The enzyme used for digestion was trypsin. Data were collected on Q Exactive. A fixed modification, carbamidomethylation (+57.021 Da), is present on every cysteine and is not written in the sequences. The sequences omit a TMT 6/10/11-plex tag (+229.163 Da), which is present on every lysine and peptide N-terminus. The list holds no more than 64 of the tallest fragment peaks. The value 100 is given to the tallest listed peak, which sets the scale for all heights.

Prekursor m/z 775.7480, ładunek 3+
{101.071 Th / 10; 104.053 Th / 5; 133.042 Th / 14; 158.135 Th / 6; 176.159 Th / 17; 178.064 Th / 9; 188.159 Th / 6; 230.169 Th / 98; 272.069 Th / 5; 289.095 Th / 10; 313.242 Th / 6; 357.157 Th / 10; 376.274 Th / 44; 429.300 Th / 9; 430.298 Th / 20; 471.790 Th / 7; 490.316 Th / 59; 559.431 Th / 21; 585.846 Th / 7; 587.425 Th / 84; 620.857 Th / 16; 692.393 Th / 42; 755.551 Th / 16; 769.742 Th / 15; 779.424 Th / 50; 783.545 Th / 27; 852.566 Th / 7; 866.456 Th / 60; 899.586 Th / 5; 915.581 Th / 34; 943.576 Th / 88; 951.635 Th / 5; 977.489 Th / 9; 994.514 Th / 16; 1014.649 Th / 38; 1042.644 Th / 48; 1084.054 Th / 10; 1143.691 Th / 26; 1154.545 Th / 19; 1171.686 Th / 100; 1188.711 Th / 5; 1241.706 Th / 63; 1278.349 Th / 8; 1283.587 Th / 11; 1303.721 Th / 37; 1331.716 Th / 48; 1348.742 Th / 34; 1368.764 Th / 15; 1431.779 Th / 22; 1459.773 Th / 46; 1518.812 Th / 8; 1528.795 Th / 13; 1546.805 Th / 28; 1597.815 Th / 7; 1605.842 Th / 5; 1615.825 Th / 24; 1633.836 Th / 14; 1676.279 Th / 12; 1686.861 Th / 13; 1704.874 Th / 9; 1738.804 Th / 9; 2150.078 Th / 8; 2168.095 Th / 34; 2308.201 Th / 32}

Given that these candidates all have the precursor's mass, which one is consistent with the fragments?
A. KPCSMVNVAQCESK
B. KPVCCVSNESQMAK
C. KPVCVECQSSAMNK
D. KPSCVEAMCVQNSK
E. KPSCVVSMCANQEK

It's C: KPVCVECQSSAMNK. Ion matches (b and y): 3 for A, 5 for B, 19 for C, 3 for D and 3 for E.

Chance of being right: 0.99
Fragment annotation: 101.071 Q immonium, 104.053 M immonium, 133.042 C(cam) immonium, 230.169 tag ion, 289.095 CQ internal, 357.157 PVC internal, 376.274 y1, 490.316 y2, 559.431 a1, 587.425 b1, 692.393 y4, 755.551 a3, 769.742 prec-H2O+++, 779.424 y5, 783.545 b3, 866.456 y6, 915.581 a4, 943.576 b4, 977.489 y7-NH3, 994.514 y7, 1014.649 a5, 1042.644 b5, 1143.691 a6, 1154.545 y8, 1171.686 b6, 1283.587 y9, 1303.721 a7, 1331.716 b7, 1431.779 a8, 1459.773 b8, 1518.812 a9, 1528.795 b9-H2O, 1546.805 b9, 1605.842 a10, 1615.825 b10-H2O, 1633.836 b10, 1686.861 b11-H2O, 1704.874 b11, 1738.804 y13